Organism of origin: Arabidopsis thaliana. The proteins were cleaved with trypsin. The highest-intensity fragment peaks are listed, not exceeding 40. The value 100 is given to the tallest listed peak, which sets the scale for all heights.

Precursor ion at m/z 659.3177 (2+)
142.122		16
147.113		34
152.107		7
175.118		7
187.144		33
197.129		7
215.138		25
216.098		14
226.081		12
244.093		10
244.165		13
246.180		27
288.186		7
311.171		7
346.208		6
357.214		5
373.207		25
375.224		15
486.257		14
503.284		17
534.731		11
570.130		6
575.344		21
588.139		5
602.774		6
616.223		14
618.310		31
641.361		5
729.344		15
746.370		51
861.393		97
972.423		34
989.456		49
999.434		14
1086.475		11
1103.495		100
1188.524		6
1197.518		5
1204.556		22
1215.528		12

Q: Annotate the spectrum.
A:
* 147.113 = y1+
* 187.144 = a2+
* 197.129 = b2-H2O+
* 215.138 = b2+
* 216.098 = int. TN
* 244.093 = int. QD
* 246.180 = y2+
* 311.171 = b3-H2O+
* 357.214 = y3-H2O+
* 375.224 = y3+
* 486.257 = y4-NH3+
* 503.284 = y4+
* 602.774 = y10++
* 618.310 = y5+
* 729.344 = y6-NH3+
* 746.370 = y6+
* 861.393 = y7+
* 972.423 = y8-NH3+
* 989.456 = y8+
* 1086.475 = y9-NH3+
* 1103.495 = y9+
* 1204.556 = y10+

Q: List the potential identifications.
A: LTNQDQDQEVK, 0.99

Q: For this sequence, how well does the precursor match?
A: The expected m/z is 659.3177, making the error 0.0 ppm.

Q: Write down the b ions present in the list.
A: b2.

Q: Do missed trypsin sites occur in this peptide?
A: None present.